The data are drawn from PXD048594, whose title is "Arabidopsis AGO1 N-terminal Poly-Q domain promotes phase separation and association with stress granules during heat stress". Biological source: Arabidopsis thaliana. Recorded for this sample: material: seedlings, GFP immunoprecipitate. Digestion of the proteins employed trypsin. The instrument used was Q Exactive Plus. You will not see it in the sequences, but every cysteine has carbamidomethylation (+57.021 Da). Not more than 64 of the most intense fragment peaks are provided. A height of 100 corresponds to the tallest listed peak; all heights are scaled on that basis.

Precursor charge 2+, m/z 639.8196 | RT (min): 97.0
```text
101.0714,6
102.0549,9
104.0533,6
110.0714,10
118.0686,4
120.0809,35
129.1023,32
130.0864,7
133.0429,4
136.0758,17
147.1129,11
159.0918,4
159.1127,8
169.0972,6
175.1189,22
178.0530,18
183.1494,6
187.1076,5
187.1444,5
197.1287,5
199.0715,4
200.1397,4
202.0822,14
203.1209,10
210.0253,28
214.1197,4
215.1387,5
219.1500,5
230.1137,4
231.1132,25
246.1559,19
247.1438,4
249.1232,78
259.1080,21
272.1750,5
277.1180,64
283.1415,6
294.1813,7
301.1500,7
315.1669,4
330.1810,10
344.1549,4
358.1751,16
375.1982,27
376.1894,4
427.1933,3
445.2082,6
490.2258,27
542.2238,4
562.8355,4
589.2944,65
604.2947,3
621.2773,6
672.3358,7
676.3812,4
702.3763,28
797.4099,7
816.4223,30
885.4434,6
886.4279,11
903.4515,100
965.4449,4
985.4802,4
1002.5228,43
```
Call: EFVSNIVDEAR
Certainty: 99%
Precursor error: -0.4 ppm
Explained intensity: 71%
Cleavages seen: 9 of 10
Neutral mass: 1277.625 Da
Identified fragments:
102.0549 a1
120.0809 Imm-F
159.1127 internal VS-CO
169.0972 internal VS-H2O
175.1189 y1
187.1076 internal VS
202.0822 internal SN
219.1500 internal FV-CO
246.1559 y2
247.1438 internal FV
249.1232 a2
259.1080 b2-H2O
277.1180 b2
283.1415 internal VSN-H2O
301.1500 internal VSN
315.1669 internal SNI
358.1751 b3-H2O
375.1982 y3
376.1894 b3
445.2082 b4-H2O
490.2258 y4
589.2944 y5
672.3358 b6-H2O
702.3763 y6
816.4223 y7
885.4434 y8-H2O
886.4279 b8-H2O
903.4515 y8
1002.5228 y9